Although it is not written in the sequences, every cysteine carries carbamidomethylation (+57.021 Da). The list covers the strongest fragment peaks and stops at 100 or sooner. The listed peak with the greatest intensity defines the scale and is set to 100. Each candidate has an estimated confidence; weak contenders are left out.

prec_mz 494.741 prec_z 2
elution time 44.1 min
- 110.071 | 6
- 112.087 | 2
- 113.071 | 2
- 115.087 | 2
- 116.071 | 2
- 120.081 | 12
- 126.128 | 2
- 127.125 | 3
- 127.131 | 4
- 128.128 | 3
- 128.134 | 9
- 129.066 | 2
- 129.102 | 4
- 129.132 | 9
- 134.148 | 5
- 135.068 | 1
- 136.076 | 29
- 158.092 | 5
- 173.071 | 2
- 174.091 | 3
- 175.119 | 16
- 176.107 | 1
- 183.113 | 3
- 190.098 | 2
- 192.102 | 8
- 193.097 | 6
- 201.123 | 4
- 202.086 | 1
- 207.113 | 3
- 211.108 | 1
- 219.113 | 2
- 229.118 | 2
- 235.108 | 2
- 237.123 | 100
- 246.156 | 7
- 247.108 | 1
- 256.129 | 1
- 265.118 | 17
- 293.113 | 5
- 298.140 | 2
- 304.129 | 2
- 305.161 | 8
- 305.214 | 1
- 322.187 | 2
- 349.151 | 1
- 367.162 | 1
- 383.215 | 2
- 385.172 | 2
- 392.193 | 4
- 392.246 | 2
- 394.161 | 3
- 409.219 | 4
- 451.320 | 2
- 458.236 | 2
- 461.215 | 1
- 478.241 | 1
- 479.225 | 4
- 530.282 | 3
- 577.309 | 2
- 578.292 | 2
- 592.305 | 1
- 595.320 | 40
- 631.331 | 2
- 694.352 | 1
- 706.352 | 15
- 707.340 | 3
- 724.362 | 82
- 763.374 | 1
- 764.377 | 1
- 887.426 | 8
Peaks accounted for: 175.119 y1, 322.187 y2, 409.219 y3, 595.320 y5, 724.362 y6, 887.426 y7, 265.118 b2, 394.161 b3, 158.092 y1-NH3, 305.161 y2-NH3, 392.193 y3-NH3, 478.241 y4-H2O, 479.225 y4-NH3, 577.309 y5-H2O, 578.292 y5-NH3, 706.352 y6-H2O, 707.340 y6-NH3, 247.108 b2-H2O, 237.123 a2, 201.123 int. EV-CO, 207.113 int. SF-CO, 211.108 int. EV-H2O, 229.118 int. EV, 235.108 int. SF, 293.113 int. YE, 112.087 imm(R-NH3), 120.081 imm(F), 136.076 imm(Y)
Top candidate: TYEVSSFR (0.99)
PTMs: none | Formula: C44H65N11O15 | Monoisotopic mass: 987.4662 Da | Explained intensity: 76% | Bonds covered: 6 of 7 | Protein match: Solute carrier organic anion transporter family member 1A6 (Slco1a6, Q99J94) | Residues whose order the peaks leave open: V4-S5

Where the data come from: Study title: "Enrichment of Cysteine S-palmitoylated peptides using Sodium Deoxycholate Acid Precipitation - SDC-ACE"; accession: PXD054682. The study's record names Acyrthosiphon pisum and Mus musculus. Recorded for this sample: material: tissue membrane protein fraction (pooled TMT mix of six tissues); tmt channels: kidney, heart, brain, liver, brown adipose tissue, white adipose tissue (2 replicates each), tissue mixture; extract: SDC-ACE enriched de-palmitoylated peptides; method: TMTpro labelling, high pH RP fractionation, Orbitrap Exploris 480, HCD; fraction: high pH fraction 03. Peptides were produced with trypsin as the protease. The method of fragmentation was HCD.